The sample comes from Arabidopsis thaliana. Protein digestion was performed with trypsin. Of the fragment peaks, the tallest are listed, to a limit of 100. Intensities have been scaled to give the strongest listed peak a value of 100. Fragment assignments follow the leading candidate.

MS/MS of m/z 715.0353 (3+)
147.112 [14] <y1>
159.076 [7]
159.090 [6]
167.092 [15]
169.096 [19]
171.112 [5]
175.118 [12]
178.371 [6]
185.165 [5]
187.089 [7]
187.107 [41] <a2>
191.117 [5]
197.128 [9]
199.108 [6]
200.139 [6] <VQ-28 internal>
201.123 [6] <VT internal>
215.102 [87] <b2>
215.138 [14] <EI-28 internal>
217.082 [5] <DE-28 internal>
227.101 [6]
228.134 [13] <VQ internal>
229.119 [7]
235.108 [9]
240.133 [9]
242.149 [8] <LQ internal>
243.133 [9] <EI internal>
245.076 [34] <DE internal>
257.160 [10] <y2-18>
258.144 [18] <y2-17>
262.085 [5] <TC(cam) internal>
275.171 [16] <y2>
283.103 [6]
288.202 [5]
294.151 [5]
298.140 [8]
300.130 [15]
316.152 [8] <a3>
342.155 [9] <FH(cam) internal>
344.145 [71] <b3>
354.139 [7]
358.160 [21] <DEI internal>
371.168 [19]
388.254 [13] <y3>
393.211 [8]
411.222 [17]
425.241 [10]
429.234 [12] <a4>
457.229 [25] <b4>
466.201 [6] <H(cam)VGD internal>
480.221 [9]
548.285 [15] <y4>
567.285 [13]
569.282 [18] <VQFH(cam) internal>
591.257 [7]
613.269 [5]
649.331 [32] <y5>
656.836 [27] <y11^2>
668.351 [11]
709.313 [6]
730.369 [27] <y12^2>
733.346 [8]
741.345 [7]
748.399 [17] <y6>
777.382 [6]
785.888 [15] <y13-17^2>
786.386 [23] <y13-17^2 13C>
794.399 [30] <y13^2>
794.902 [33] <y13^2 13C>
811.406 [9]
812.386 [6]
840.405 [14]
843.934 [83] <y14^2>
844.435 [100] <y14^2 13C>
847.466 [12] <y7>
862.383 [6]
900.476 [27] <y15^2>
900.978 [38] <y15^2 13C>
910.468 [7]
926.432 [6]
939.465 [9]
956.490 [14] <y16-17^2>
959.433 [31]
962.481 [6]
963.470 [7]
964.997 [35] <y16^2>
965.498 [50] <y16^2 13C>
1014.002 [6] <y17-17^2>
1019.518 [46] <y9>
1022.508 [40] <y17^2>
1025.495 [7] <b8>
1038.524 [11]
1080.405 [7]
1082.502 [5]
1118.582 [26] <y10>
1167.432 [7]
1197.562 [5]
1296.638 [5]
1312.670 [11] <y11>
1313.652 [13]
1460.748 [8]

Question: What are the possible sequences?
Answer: VDEIVQFH(cam)VGDVVTC(cam)LQK
Match confidence: fairly high, 90%

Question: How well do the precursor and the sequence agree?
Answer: The theoretical value, m/z 715.0333, yields a relative error of +2.9 ppm.

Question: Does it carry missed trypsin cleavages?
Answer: Missed sites: 0.